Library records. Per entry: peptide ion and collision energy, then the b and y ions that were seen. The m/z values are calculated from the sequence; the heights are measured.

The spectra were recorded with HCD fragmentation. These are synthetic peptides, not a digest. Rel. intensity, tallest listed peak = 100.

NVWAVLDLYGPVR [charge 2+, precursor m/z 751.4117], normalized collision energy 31
175.119 12 y1
214.119 41 b2
371.240 13 y3
400.198 38 b3
428.262 40 y4
471.235 43 b4
570.303 13 b5
591.325 30 y5
644.856 1 y11^2
683.388 2 b6
704.409 46 y6
798.414 3 b7
819.436 62 y7
932.520 100 y8
1031.588 79 y9
1102.625 90 y10
1288.705 81 y11

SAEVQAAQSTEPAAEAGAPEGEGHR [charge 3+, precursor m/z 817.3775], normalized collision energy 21
159.076 14 b2
175.119 1 y1
288.119 46 b3
387.187 39 b4
391.183 14 y7^2
426.702 3 y8^2
455.212 4 y9^2
490.731 6 y10^2
515.246 22 b5
555.263 6 y5
586.283 30 b6
590.771 3 y12^2
657.320 26 b7
674.816 29 y14^2
739.337 13 y15^2
781.359 33 y7
785.379 14 b8
789.861 26 y16^2
833.377 58 y17^2
852.396 4 y8
872.411 7 b9
897.406 57 y18^2
909.417 16 y9
932.925 100 y19^2
968.443 100 y20^2
980.454 6 y10
1032.473 88 y21^2
1082.007 23 y22^2
1102.501 6 b11
1109.497 4 y11
1146.528 6 y23^2
1348.624 7 y14

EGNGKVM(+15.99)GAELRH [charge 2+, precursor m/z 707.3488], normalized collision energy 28
156.077 60 y1
425.262 60 y3
528.785 40 y9^2
554.305 40 y4
557.295 60 y10^2
585.299 40 b6
614.317 40 y11^2
629.814 100 b12^2
642.828 40 y12^2
682.363 80 y6
829.398 80 y7
928.467 100 y8

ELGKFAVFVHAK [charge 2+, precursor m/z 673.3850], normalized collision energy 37
147.113 36 y1
218.150 38 y2
243.134 14 b2
300.155 7 b3
355.209 100 y3
428.250 6 b4
454.277 25 y4
575.319 15 b5
601.346 36 y5
646.356 9 b6
700.414 27 y6
745.424 10 b7
771.451 41 y7
892.493 10 b8
918.520 41 y8
991.561 10 b9
1103.636 18 y10

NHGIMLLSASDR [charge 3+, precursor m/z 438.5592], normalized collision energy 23
175.119 6 y1
252.109 4 b2
268.127 7 y5^2
277.131 1 b5^2
290.146 2 y2
309.131 2 b3
324.669 5 y6^2
333.673 5 b6^2
377.178 22 y3
390.215 3 b7^2
422.215 10 b4
433.731 2 b8^2
448.215 26 y4
535.247 100 y5
553.255 34 b5
648.331 19 y6
666.339 65 b6
761.415 2 y7
779.423 9 b7

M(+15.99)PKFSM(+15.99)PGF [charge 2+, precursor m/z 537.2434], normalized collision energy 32
166.086 14 y1
223.108 6 y2
245.095 6 b2
320.160 100 y3
373.190 5 b3
377.667 20 b6^2
426.193 5 b7^2
454.704 13 b8^2
463.726 2 y8^2
467.196 2 y4
520.259 5 b4
607.291 11 b5
754.326 59 b6
829.391 2 y7
908.400 5 b8
926.444 5 y8

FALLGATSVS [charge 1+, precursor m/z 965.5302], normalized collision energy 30
205.118 7 y2
219.113 56 b2
332.197 100 b3
393.198 6 y4
445.281 19 b4
502.302 12 b5
573.340 31 b6
634.341 11 y7
674.387 8 b7
860.488 5 b9

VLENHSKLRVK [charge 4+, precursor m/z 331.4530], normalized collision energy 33
147.113 21 y1
244.169 8 y6^3
246.181 8 y2
402.282 15 y3
434.280 28 y7^2
491.301 8 y8^2
515.366 63 y4
555.823 19 y9^2
643.461 37 y5
730.493 100 y6
867.552 15 y7